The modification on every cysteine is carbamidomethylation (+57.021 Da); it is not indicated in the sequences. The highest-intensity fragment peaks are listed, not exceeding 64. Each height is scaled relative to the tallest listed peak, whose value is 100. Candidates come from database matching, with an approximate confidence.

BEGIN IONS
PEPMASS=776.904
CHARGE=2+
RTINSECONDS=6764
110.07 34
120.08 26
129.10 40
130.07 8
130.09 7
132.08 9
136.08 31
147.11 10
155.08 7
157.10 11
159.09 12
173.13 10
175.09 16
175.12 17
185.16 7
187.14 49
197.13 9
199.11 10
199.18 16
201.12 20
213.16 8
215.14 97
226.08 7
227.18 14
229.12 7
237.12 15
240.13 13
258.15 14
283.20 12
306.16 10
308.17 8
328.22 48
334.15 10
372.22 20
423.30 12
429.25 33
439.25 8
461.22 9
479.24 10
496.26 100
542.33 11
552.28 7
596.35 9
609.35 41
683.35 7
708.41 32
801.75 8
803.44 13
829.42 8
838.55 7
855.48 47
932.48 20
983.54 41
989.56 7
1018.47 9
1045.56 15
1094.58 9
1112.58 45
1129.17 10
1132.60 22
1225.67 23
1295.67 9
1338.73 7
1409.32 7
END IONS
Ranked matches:
1. GVTYSLENFLGPQK 99%
PTMs: none
Monoisotopic mass: 1551.7933 Da
Share of listed intensity explained: 24%
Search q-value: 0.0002
Source protein: Phosphatidylserine decarboxylase proenzyme, mitochondrial (PISD, A0A8P4GP24)
Taxon: Dicentrarchus labrax
Measured neutral mass: 1551.793 Da
Order not shown by the fragments: G1-V2, N8-F9, P12-Q13
Identified fragments:
- imm F, 120.08
- a_2, 129.10
- y_1-NH3, 130.09
- imm Y, 136.08
- y_1, 147.11
- b_2, 157.10
- b_3-H2O, 240.13
- b_3, 258.15
- y_3, 372.22
- y_4, 429.25
- y_5, 542.33
- y_7, 803.44
- y_8, 932.48
- y_9, 1045.56
- y_10, 1132.60
- y_11, 1295.67

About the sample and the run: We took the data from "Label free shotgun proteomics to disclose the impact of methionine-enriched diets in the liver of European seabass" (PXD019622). organism=Dicentrarchus labrax. The proteins were cleaved with trypsin. Measured on Q Exactive.